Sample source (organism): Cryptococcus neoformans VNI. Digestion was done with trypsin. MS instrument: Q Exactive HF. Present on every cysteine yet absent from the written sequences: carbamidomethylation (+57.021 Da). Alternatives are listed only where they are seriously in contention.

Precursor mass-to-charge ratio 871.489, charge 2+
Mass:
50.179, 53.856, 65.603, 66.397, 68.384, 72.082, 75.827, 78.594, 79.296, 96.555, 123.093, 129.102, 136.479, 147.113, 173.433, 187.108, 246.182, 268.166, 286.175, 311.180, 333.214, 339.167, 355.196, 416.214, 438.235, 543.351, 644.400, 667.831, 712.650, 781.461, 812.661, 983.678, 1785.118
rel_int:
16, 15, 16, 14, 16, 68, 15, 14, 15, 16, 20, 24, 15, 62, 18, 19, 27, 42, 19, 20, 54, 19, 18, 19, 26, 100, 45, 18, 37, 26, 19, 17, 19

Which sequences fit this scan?
VSVSTSSSLLHTPISVK (99%)

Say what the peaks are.
V immonium 72.082; y1-H2O 129.102; y1 147.113; b2 187.108; y2 246.182; b3-H2O 268.166; b3 286.175; y3 333.214; b4-H2O 355.196; y5 543.351; y6 644.400; y7 781.461

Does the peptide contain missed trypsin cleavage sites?
Missed cleavages: none.

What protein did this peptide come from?
5-methyltetrahydropteroyltriglutamate--homocysteine S-methyltransferase (CNAG_01890, J9VXF1), residues 325 to 341.

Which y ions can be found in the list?
y1, y2, y3, y5, y6 and y7.

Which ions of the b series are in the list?
b2 and b3.